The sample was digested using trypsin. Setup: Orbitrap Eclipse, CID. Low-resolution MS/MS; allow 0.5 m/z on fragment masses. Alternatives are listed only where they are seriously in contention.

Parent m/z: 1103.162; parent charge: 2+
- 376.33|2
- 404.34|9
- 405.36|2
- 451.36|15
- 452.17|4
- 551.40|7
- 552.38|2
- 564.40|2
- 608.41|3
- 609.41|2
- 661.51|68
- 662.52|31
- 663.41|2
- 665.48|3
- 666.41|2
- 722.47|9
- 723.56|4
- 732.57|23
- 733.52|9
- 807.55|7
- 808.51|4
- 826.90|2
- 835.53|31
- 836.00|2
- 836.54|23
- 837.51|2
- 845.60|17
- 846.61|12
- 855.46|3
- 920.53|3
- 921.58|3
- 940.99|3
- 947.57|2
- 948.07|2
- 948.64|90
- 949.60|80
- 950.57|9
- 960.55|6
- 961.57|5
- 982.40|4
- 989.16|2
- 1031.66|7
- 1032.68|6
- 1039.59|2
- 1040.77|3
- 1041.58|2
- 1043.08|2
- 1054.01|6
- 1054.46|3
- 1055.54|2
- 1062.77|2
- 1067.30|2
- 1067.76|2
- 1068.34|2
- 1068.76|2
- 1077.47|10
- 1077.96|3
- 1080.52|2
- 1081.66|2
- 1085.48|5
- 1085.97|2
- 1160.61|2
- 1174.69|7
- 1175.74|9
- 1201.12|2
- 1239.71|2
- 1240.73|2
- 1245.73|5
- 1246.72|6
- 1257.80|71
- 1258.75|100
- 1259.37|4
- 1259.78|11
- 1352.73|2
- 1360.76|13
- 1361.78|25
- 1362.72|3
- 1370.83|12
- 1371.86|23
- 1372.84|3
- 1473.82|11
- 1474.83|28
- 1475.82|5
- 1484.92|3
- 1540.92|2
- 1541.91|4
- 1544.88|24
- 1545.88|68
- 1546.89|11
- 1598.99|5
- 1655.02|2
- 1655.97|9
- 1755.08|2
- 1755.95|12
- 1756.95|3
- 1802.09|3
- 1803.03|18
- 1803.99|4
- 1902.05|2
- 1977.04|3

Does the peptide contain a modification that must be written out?
Yes, specifically a TMTpro tag on the N-terminus and a TMTpro tag on K16.

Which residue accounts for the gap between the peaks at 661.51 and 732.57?
Subtraction gives 71.06, which matches the residue mass of alanine (A) (71.04).

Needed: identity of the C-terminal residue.
Lysine (K).

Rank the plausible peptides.
[TMTpro]-VFGGGIIPEADIAPLK[TMTpro] [near certain, 99%]

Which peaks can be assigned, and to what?
mz,ion
376.33,a1
404.34,b1
405.36,b1 13C
451.36,y1
452.17,y1 13C
551.40,b2
552.38,b2 13C
564.40,y2
608.41,b3
661.51,y3
662.52,y3 13C
665.48,b4
722.47,b5
723.56,b5 13C
732.57,y4
733.52,y4 13C
807.55,a6
835.53,b6
845.60,y5
920.53,a7
948.64,b7
960.55,y6
961.57,y6 13C
1031.66,y7
1174.69,b9
1239.71,y9-H2O
1245.73,b10
1257.80,y9
1360.76,b11
1370.83,y10
1473.82,b12
1540.92,y12
1544.88,b13
1655.02,y14
1755.08,b15
1802.09,y15

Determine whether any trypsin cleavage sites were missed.
The peptide contains none.

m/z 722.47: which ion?
That peak, m/z 722.47, is b5: the first 5 residues (VFGGG), charge 1+.

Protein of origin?
Putative isobutyryl-CoA mutase, chain B (KY5_4891, A0A291QDY2), residues 92 to 107.

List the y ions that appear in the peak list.
y1, y2, y3, y4, y5, y6, y7, y9, y10, y12, y14 and y15.